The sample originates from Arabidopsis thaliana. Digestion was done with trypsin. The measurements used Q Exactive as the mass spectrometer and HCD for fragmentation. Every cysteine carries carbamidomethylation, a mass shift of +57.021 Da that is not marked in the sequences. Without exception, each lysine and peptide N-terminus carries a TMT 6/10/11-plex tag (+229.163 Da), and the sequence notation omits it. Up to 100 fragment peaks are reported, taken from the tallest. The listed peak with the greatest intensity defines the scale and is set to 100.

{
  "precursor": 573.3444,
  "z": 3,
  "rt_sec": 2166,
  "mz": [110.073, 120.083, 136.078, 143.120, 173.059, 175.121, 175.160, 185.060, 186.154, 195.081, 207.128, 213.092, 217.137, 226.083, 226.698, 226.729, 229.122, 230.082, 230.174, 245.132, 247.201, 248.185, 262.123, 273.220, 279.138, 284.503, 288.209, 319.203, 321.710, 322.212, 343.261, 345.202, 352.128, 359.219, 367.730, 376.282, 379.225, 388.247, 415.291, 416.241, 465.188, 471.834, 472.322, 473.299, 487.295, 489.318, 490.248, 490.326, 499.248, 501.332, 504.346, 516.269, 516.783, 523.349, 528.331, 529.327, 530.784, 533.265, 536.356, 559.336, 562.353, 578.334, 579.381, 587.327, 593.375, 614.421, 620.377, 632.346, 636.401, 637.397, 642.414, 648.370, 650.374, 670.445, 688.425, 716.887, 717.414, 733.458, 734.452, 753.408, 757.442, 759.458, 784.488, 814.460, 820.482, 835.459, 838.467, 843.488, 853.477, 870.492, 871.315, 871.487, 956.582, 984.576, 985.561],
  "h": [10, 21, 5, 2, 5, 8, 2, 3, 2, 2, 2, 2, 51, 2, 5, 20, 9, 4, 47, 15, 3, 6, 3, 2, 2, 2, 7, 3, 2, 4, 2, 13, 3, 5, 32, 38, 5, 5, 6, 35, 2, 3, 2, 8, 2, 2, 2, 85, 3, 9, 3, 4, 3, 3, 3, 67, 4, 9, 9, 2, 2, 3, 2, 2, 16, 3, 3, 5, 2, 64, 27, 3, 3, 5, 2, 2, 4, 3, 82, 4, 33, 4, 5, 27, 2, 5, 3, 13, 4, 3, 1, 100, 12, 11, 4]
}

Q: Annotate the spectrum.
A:
| m/z | ion |
|---|---|
| 376.282 | y1 |
| 490.326 | y2 |
| 637.397 | y3 |
| 319.203 | y3++ |
| 734.452 | y4 |
| 367.730 | y4++ |
| 345.202 | b1 |
| 416.241 | b2 |
| 529.327 | b3 |
| 642.414 | b4 |
| 757.442 | b5 |
| 814.460 | b6 |
| 871.487 | b7 |
| 984.576 | b8 |
| 472.322 | y2-H2O |
| 473.299 | y2-NH3 |
| 620.377 | y3-NH3 |
| 359.219 | y4-NH3++ |
| 853.477 | b7-H2O |
| 388.247 | a2 |
| 501.332 | a3 |
| 614.421 | a4 |
| 843.488 | a7 |
| 956.582 | a8 |
| 173.059 | int DG |
| 217.137 | int PF-CO |
| 229.122 | int LD |
| 230.082 | int DGG |
| 245.132 | int PF |
| 262.123 | int FN |
| 120.083 | Imm-F |
| 230.174 | whole tag |

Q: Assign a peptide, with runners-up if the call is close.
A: DAILDGGIPFNK, very strong, 99%